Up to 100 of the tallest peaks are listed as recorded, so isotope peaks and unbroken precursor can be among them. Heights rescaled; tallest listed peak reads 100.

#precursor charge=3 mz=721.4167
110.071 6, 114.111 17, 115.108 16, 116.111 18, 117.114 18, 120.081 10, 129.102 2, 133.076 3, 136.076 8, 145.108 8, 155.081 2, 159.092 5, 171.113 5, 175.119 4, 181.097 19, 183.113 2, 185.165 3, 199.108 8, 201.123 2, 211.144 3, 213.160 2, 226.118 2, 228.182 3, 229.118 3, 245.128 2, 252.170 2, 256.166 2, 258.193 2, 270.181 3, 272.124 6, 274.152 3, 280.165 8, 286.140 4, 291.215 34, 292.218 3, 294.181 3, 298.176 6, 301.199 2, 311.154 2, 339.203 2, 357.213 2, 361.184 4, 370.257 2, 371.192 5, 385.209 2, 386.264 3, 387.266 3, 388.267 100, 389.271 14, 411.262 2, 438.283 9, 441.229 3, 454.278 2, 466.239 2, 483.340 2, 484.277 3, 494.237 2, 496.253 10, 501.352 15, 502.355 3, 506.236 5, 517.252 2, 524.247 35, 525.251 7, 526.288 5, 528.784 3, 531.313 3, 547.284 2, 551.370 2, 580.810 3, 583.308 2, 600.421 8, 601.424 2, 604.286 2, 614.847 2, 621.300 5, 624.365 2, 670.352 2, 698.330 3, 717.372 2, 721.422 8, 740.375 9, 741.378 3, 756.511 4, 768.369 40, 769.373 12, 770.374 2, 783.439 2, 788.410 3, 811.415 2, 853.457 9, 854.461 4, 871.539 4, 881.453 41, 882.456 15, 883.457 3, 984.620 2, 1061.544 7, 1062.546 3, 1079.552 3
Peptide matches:
* (itraq4)-ESYPFLPTVIDGVVLPK(itraq4), very high
Formula: C98[13C]6H164N20[15N]2O27 | Mass error: +0.2 ppm | Backbone bonds with an ion: 14 of 16 | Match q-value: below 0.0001 | Source protein: Carboxylesterase 1D (Ces1d, Q8VCT4) | Species: Mus musculus | Observed mass: 2161.228 Da
Fragment matches:
y2	388.267
b6	881.453
b5	768.369
b3	524.247
y1	291.215
internal PT-H2O	181.097
reporter	116.111
reporter	117.114
reporter	114.111
reporter	115.108
b6 M+1	882.456
y3	501.352
y2 M+1	389.271
b5 M+1	769.373
imm. F	120.081
a3	496.253
a5	740.375
a6	853.457
imm. Y	136.076
tag ion	145.108
internal PTV-H2O	280.165
internal PT	199.108
precursor+++	721.422
y4	600.421
b3 M+1	525.251
b8-H2O	1061.544
internal DGV	272.124
internal PTV	298.176
internal PT-CO	171.113
internal DGVV	371.192
b4	621.300
internal PTVID	526.288
b3-H2O	506.236
y6	756.511
a6 M+1	854.461
internal IDG	286.140
y7	871.539
b2	361.184
internal VI-CO	185.165
b8-H2O M+1	1062.546
b1	274.152
y3 M+1	502.355
b8	1079.552
y1 M+1	292.218
a5 M+1	741.378
b6 M+2	883.457
internal ID	229.118
internal LP	211.144
internal GVV	256.166
y4 M+1	601.424
internal TV	201.123
internal VIDG	385.209
internal PF	245.128
b5 M+2	770.374
internal PTVIDG	583.308
y2-H2O	370.257
internal LPTV	411.262
internal TV-H2O	183.113
internal VI	213.160
y8	984.620
y3-H2O	483.340

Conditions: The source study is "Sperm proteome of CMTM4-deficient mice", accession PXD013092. Sampled organism(s): Mus musculus. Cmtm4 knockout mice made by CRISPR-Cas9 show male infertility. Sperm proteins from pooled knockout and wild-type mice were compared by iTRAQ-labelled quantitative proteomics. Conditions of this sample: material: sperm; itraq mix: Cmtm4 knockout and wild type. Proteolysis was carried out with trypsin. Measurements were performed with Q Exactive as the instrument.